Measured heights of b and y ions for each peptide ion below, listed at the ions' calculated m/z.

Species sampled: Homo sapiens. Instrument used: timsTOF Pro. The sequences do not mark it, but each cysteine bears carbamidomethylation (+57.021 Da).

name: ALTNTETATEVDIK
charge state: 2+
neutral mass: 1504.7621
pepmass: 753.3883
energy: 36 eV
# m/z, Int., Annotation
603.33, 100.0, y5
704.38, 62.4, y6
876.47, 66.4, y8
1005.51, 50.5, y9
1106.56, 37.6, y10
1220.60, 61.4, y11
$$$$

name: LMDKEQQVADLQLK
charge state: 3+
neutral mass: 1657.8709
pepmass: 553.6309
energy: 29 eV
# m/z, Int., Annotation
373.18, 100.0, b6(2+)
501.34, 41.7, y4
616.37, 71.0, y5
636.32, 61.4, b11(2+)
650.37, 58.3, y11(2+)
687.40, 30.3, y6
707.88, 49.6, y12(2+)
745.35, 43.0, b6
773.40, 49.1, y13(2+)
786.47, 34.6, y7
873.41, 49.6, b7
914.53, 28.1, y8
1042.59, 16.7, y9
1158.55, 18.0, b10
1171.63, 31.2, y10
1271.63, 20.6, b11
1399.69, 30.3, b12
$$$$

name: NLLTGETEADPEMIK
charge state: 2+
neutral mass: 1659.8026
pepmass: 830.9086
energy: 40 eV
# m/z, Int., Annotation
228.13, 100.0, b2
260.20, 61.8, y2
341.22, 86.4, b3
617.33, 83.6, y5
628.33, 60.9, b6
732.36, 73.6, y6
803.40, 81.8, y7
858.42, 9.1, b8
932.44, 57.3, y8
1033.49, 65.5, y9
1044.48, 42.7, b10
1162.53, 55.5, y10
1219.55, 73.6, y11
1320.60, 48.2, y12
$$$$

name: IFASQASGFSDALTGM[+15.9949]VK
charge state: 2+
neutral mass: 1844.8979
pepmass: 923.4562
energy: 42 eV
# m/z, Int., Annotation
261.16, 30.8, b2
332.20, 67.4, b3
450.24, 51.2, y4
547.29, 54.1, b5
551.29, 69.8, y5
618.32, 100.0, b6
664.37, 32.6, y6
705.36, 50.6, b7
735.41, 28.5, y7
762.38, 44.8, b8
850.43, 47.7, y8
909.45, 23.8, b9
937.47, 58.2, y9
996.48, 36.6, b10
1084.53, 24.4, y10
1141.56, 51.2, y11
1182.54, 27.3, b12
1228.59, 51.8, y12
1299.62, 42.4, y13
1427.68, 41.3, y14
1514.72, 33.1, y15
$$$$

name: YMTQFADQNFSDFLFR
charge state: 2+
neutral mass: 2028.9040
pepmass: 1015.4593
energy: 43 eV
# m/z, Int., Annotation
295.11, 47.5, b2
396.16, 50.3, b3
524.22, 100.0, b4
582.34, 82.0, y4
671.29, 6.5, b5
742.32, 56.8, b6
784.40, 74.8, y6
931.47, 30.9, y7
1045.51, 50.3, y8
1099.45, 33.1, b9
1173.57, 49.6, y9
1288.60, 56.8, y10
1359.63, 23.7, y11
$$$$